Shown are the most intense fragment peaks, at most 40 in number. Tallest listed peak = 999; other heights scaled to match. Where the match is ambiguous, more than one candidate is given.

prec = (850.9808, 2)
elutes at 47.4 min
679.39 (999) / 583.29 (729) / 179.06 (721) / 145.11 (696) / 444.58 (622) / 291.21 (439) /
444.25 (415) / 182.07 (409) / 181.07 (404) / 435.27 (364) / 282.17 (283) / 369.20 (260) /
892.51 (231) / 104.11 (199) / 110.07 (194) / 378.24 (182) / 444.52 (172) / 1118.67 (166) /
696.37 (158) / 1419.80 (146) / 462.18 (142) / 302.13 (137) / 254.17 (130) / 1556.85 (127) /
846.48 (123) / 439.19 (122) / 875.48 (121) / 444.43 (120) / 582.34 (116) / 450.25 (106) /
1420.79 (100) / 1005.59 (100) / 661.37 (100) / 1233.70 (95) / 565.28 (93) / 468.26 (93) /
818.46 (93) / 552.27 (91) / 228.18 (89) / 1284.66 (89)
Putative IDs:
* [+144.1021]-HSVDLIGRPFGSK[+144.1021] - 99%
Molecular formula: C71[13C]6H125N21[15N]2O20 | Error: -8.4 ppm | Explained intensity: 61% | Backbone bonds with an ion: 11 of 12 | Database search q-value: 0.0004 | Protein: tRNA (adenine(58)-N(1))-methyltransferase catalytic subunit TRMT61A (TRMT61A, Q96FX7) | Position in protein: 45-57 | Neutral mass: 1699.947 Da
Annotated peaks: [(291.21, "y1"), (378.24, "y2"), (435.27, "y3"), (582.34, "y4"), (679.39, "y5"), (892.51, "y7"), (1005.59, "y8"), (1118.67, "y9"), (1233.70, "y10"), (1419.80, "y12"), (282.17, "b1"), (369.20, "b2"), (468.26, "b3"), (583.29, "b4"), (696.37, "b5"), (661.37, "y5-H2O"), (818.46, "y6-NH3"), (875.48, "y7-NH3"), (450.25, "b3-H2O"), (565.28, "b4-H2O"), (254.17, "a1"), (302.13, "internal SVD"), (110.07, "immonium H"), (145.11, "cleaved tag"), (1420.79, "y12 M+1")]

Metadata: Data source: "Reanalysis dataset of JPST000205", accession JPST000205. Sample from Homo sapiens. Recorded for this sample: strain: HCT116; material: cells; health: colorectal cancer; itraq mix: metastatic clone (116, 117) vs non-metastatic parent clone (114, 115). Cleaved with trypsin. Spectra were acquired on LTQ Orbitrap Velos.